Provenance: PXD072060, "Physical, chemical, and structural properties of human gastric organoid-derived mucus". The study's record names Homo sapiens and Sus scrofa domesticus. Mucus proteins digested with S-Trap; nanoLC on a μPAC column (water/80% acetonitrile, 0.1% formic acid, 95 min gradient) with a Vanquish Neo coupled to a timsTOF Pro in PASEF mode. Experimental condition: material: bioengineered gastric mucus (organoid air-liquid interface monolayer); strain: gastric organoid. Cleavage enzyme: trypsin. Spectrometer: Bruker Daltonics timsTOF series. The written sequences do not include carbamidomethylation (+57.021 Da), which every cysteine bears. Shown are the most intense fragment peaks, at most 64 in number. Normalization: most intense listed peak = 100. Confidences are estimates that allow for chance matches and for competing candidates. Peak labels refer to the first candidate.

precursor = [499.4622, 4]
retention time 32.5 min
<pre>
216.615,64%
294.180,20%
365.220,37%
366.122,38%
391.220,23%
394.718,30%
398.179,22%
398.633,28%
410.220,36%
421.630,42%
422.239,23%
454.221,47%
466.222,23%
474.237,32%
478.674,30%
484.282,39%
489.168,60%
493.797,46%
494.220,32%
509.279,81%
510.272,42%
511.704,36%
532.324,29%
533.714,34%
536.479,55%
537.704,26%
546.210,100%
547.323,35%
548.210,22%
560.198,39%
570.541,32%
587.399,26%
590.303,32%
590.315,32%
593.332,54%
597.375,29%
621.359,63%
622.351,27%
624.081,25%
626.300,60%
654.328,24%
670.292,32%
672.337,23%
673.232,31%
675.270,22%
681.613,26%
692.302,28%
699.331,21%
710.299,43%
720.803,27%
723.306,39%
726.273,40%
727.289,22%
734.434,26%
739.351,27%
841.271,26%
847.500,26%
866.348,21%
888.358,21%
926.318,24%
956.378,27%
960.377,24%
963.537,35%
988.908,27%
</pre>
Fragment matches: y(2) +FK = 294.180 | y(3) +A = 365.220 | y(4) +G = 422.239 | y(5) +S = 509.279 | y(6) +Y = 672.337 | b(8) 2+ = 478.674 | b(9) 2+ +Y = 560.198 | y(6)-H2O = 654.328 | b(7)-H2O = 841.271 | b(7)-NH3 2+ = 421.630
Assignment: CACSNHEPYFGYSGAFK
ID confidence: good, 90%
Precursor error: +5.5 ppm | Explained intensity: 16% | Bonds covered: 7 of 16 | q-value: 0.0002 | Species: Bos taurus | Order not fixed by the main ion series: C1-P8, F10-G11, F16-K17